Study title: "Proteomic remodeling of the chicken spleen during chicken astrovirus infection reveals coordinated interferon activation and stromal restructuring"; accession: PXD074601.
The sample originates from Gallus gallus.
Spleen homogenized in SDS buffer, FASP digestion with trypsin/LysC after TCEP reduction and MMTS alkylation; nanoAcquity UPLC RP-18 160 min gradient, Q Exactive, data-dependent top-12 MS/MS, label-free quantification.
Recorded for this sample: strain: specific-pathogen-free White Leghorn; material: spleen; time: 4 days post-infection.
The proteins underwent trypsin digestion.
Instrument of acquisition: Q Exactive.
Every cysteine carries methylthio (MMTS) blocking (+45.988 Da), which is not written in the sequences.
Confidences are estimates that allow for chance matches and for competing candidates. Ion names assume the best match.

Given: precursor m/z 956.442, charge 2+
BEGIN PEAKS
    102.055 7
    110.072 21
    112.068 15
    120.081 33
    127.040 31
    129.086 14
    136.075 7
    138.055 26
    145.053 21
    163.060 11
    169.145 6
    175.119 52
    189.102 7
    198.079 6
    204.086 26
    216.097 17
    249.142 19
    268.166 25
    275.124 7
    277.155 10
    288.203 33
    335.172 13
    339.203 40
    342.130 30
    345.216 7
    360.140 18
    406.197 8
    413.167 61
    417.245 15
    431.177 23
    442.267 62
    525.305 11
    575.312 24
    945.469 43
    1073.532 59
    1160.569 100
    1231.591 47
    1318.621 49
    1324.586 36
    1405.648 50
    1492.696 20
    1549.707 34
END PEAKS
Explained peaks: 102.055 [immonium E]; 120.081 [immonium F]; 175.119 [y1]; 216.097 [b3]; 288.203 [y2]; 417.245 [y3]; 575.312 [y5]; 945.469 [y9]; 1073.532 [y11]; 1160.569 [y12]; 1231.591 [y13]; 1318.621 [y14]; 1405.648 [y15]; 1492.696 [y16]; 1549.707 [y17]
Putative IDs:
1. AGSFGSSSASGAANNASAELR (99%)
Intensity explained: 51%
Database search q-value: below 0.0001
Source protein: Cytoplasmic dynein 1 light intermediate chain 1 (DYNC1LI1, Q90828)
Location: 7-27
Organism: Gallus gallus
Residues whose order the peaks leave open: A1-S3, G11-A12, A13-A16, S17-A18